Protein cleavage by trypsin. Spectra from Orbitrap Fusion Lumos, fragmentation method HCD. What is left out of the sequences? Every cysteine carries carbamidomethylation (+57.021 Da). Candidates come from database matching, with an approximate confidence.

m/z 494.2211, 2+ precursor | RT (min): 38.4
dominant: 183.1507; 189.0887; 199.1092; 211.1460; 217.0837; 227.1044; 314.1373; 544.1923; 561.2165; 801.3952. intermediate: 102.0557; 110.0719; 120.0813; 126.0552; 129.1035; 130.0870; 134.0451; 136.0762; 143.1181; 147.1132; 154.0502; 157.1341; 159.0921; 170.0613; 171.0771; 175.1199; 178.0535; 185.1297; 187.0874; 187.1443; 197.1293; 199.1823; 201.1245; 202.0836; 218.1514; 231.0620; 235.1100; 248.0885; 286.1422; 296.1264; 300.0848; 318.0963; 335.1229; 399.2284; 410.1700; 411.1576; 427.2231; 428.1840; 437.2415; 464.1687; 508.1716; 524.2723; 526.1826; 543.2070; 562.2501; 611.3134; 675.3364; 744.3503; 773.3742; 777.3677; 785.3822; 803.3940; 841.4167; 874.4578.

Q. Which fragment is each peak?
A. 134.0451 (y1 +D); 248.0885 (y2 +N); 335.1229 (y3 +S); 464.1687 (y4 +E); 561.2165 (y5 +P); 217.0837 (b2 +SE); 314.1373 (b3 +P); 427.2231 (b4 +I); 524.2723 (b5 +P); 231.0620 (y2-NH3); 318.0963 (y3-NH3); 543.2070 (y5-H2O); 544.1923 (y5-NH3); 296.1264 (b3-H2O); 189.0887 (a2); 286.1422 (a3); 399.2284 (a4); 183.1507 (internal PI-CO); 199.1092 (internal EP-CO); 202.0836 (internal SN); 211.1460 (internal PI); 227.1044 (internal EP); 428.1840 (internal PESN); 437.2415 (internal EPIP); 102.0557 (E immonium)

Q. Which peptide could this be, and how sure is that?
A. SEPIPESND
Certainty: 99%

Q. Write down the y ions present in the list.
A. y1, y2, y3, y4 and y5.

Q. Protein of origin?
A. Protein disulfide-isomerase A3 (PDIA3, P30101), residues 367 to 375.

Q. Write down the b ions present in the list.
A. b2, b3, b4 and b5.

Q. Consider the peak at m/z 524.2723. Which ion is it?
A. For m/z 524.2723, the assignment is b5: the first 5 residues (SEPIP), charge 1+.